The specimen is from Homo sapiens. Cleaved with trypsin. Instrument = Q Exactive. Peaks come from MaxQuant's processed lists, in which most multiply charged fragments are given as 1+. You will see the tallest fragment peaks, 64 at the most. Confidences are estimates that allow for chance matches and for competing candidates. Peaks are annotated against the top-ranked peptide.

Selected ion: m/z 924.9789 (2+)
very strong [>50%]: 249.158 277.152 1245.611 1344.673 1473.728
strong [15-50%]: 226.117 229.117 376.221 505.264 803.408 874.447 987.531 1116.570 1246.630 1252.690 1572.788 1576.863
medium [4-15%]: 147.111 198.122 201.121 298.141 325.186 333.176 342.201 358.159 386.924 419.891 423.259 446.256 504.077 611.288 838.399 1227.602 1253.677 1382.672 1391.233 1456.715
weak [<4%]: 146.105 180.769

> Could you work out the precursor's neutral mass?
It is 1847.943 Da, since (m/z − 1.00728) × 2 gives that value.

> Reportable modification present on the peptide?
No, nothing to report.

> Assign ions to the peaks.
147.111,y1
333.176,y3
446.256,y4
803.408,y7
874.447,y8
987.531,y9
1116.570,y10
1245.611,y11
1344.673,y12
1473.728,y13
1572.788,y14
277.152,b2
376.221,b3
505.264,b4
1227.602,y11-H2O
249.158,a2
201.121,int VE-CO
229.117,int VE
342.201,int LVE
358.159,int EVE

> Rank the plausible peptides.
YLVEVEELAEEVLADK [almost certain, 99%]

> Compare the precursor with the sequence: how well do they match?
The calculated value is m/z 924.9775, and the resulting error is +1.5 ppm.

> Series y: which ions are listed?
y1, y3, y4, y7, y8, y9, y10, y11, y12, y13 and y14.

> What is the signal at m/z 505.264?
The peak at m/z 505.264 is b4: the first 4 residues (YLVE), charge 1+.